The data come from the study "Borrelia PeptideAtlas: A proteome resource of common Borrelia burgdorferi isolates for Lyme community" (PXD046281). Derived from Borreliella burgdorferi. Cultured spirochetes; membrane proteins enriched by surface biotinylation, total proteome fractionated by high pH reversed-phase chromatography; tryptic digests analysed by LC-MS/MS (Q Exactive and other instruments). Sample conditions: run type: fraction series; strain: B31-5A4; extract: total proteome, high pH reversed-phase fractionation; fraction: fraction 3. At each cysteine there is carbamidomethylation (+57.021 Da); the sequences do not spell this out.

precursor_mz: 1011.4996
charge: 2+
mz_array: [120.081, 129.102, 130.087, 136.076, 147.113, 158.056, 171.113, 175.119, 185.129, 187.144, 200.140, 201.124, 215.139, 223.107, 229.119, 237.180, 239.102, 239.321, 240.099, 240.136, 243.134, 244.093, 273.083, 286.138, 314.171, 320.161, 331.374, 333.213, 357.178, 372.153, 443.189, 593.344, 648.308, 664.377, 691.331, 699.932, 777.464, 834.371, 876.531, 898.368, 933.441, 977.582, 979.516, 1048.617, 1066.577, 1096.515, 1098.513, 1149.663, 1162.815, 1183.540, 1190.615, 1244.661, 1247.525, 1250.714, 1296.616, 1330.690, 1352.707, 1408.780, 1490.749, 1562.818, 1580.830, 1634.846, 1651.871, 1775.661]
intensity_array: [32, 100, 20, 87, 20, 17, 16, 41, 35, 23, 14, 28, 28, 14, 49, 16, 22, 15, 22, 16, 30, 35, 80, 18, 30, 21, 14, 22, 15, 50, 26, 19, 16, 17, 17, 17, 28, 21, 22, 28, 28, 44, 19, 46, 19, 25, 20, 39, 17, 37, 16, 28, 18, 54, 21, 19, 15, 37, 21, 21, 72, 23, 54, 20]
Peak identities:
mz,ion
175.119,y1 +R
593.344,y5
664.377,y6 +A
777.464,y7 +L
876.531,y8 +V
977.582,y9 +T
1048.617,y10 +A
1149.663,y11 +T
1250.714,y12 +T
1408.780,y14 +GT
1580.830,y16 +GD
1651.871,y17 +A
1562.818,y16-H2O
1634.846,y17-NH3
244.093,a2
286.138,internal-DVA
136.076,imm Y
Peptide matches:
1. [Acetyl]-NDVAGDGTTTATVLAYAIAR - probable, 90%
Modifications: acetylation on the N-terminus; Formula: C86H140N24O32; Mass error: -10.8 ppm; Intensity explained: 35%; Bond coverage: 12 of 19; Residues the ladder does not order: N1-V3, G5-D6, G7-T8, Y16-A19